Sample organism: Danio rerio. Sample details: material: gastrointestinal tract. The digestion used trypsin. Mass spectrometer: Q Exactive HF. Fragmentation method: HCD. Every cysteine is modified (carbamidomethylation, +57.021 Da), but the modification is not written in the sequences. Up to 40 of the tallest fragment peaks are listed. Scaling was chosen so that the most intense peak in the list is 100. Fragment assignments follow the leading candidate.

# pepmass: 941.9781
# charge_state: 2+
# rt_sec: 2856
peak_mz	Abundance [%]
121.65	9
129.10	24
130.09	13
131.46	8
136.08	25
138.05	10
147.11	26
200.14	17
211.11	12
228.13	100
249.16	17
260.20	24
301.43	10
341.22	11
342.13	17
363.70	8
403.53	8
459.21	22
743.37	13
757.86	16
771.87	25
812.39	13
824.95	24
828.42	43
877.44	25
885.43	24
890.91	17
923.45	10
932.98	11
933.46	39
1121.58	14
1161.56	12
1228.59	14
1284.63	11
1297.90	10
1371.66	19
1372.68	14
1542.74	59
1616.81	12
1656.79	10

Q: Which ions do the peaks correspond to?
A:
147.11 → y1 +K
260.20 → y2 +L
1121.58 → y9
1284.63 → y10 +Y
1371.66 → y11 +S
743.37 → y12++ +N
1542.74 → y13 +G
771.87 → y13++
828.42 → y14++ +I
885.43 → y15++ +N
228.13 → b2 +IN
341.22 → b3 +I
1161.56 → b10
812.39 → b14++
129.10 → y1-H2O
130.09 → y1-NH3
211.11 → b2-NH3
200.14 → a2
932.98 → prec-H2O++
933.46 → prec-NH3++
136.08 → imm(Y)

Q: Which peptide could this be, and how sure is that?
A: INIGNSYENRPMYALK
Estimated confidence: very strong

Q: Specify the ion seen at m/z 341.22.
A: Ion: b3. m/z: 341.22. Corresponds to the first 3 residues (INI), charge 1+.

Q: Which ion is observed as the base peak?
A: Peak at m/z 228.13, assigned b2: the first 2 residues (IN), charge 1+.

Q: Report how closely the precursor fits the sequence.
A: With a calculated m/z of 941.9776, the error comes to +0.5 ppm.

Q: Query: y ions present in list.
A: y1, y2, y9, y10, y11, y12, y13, y14 and y15.